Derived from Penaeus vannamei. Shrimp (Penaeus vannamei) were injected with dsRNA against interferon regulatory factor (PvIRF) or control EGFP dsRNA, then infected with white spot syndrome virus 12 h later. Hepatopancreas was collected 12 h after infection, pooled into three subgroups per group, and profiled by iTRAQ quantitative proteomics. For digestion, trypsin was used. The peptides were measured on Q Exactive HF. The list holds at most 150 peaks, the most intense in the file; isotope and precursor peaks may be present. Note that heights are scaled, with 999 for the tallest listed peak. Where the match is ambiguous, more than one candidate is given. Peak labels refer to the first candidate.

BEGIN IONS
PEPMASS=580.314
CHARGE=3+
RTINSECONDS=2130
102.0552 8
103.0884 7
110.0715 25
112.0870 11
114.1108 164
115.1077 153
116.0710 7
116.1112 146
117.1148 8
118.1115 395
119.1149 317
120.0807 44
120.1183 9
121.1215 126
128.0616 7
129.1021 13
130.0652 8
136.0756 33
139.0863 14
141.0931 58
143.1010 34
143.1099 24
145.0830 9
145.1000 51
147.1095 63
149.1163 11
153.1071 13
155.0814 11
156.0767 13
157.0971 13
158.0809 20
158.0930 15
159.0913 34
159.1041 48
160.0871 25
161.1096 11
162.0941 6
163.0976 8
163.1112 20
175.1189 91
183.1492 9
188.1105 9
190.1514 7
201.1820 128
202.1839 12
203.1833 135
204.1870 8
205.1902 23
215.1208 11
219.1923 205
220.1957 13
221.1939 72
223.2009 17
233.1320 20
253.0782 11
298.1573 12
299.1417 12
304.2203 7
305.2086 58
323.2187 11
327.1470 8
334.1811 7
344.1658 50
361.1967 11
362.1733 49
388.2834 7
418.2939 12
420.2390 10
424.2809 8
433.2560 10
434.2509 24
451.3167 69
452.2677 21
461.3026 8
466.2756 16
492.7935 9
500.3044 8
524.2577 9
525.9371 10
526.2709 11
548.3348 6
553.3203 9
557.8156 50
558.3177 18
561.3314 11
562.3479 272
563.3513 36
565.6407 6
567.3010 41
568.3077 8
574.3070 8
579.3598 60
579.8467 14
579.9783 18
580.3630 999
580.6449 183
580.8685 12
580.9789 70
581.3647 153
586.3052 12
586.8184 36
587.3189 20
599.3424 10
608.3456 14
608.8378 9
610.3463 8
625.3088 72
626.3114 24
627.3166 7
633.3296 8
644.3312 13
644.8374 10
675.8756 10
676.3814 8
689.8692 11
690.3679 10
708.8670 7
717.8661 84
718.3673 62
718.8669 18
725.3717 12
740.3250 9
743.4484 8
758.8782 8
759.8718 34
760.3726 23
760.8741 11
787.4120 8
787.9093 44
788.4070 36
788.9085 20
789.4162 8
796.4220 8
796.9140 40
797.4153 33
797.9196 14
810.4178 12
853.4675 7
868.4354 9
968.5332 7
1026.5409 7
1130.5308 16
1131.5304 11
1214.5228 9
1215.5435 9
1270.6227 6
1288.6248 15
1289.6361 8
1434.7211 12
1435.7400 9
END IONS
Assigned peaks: y1+ at 175.1189, y2+ at 361.1967, y3+ at 524.2577, y4+ at 625.3088, y5+ at 740.3250, y6++ at 586.8184, y7++ at 644.3312, b2+ at 567.3010, b3++ at 500.3044, b4++ at 557.8156, b5++ at 608.3456, b6++ at 689.8692, y1-NH3+ at 158.0930, y2-NH3+ at 344.1658, y7-NH3+ at 1270.6227, b5-H2O++ at 599.3424, a1+ at 424.2809, p-H2O+++ at 574.3070, imm. R-NH3 at 112.0870, imm. Y at 136.0756, imm. W at 159.0913, tag ion at 305.2086, tag reporter at 114.1108, tag reporter at 115.1077, tag reporter at 116.1112, tag reporter at 117.1148, tag reporter at 118.1115, tag reporter at 119.1149, tag reporter at 120.1183, tag reporter at 121.1215, b4++ 13C at 558.3177, b2+ 13C at 568.3077, y6++ 13C at 587.3189, y4+ 13C at 626.3114, y4+ 13C2 at 627.3166, y7++ 13C at 644.8374, b6++ 13C at 690.3679
Call: [iTRAQ8plex]-FDK[iTRAQ8plex]DTYWR
Confidence in the match: 0.99
Mods: an iTRAQ 8-plex tag on the N-terminus and an iTRAQ 8-plex tag on K3 | Calculated mass: 1737.9300 Da | Matched intensity: 33% | Bond coverage: 7 of 7 | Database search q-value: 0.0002 | Protein match: Metalloendopeptidase (C7M84_020532, A0A3R7QAF3) | Protein positions: 187-194 | Neutral mass: 1737.920 Da